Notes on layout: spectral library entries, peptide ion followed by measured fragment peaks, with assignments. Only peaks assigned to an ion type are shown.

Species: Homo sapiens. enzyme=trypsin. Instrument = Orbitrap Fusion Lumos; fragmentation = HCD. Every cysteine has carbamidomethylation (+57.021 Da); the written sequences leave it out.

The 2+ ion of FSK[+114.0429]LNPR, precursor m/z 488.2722
120.080	94	F immonium
175.119	34	y1
207.113	33	a2
235.107	13	b2
272.172	50	y2
371.223	25	y5²⁺
386.216	50	y3
414.738	22	y6²⁺
499.300	100	y4
741.438	33	y5
828.469	66	y6
Probability correct: 0.99